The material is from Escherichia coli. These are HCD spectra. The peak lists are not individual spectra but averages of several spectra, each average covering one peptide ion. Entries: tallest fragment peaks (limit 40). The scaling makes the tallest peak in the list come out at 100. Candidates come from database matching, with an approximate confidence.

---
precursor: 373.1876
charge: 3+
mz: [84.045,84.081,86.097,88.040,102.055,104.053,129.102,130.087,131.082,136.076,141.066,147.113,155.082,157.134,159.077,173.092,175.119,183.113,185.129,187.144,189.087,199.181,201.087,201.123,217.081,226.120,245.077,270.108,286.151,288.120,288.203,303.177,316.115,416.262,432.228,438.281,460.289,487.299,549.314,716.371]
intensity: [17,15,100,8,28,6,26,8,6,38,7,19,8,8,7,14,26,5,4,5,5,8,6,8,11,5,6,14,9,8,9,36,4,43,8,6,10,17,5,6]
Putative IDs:
- ASEVDEALQR: 0.99
PTMs: none
Elemental formula: C45H76N14O19
Calculated mass: 1116.5411 Da
Protein match: Pyruvate dehydrogenase [ubiquinone] (poxB, P07003)
Position in protein: 504-513
Order taken from the database: A1-S2, V4-E6
Annotation:
ion	m/z
y(1)	175.119
y(2)	303.177
y(3)	416.262
y(4)	487.299
b(2)	159.077
b(3)	288.120
y(2)-NH3	286.151
b(2)-H2O	141.066
b(3)-H2O	270.108
a(2)	131.082
internal AL-CO	157.134
internal EA-CO	173.092
internal AL	185.129
internal SE-CO	189.087
internal EA	201.087
internal SE	217.081
internal DE	245.077
internal DEA	316.115
imm(E-H2O)	84.045
imm(L/I)	86.097
imm(D)	88.040
imm(E)	102.055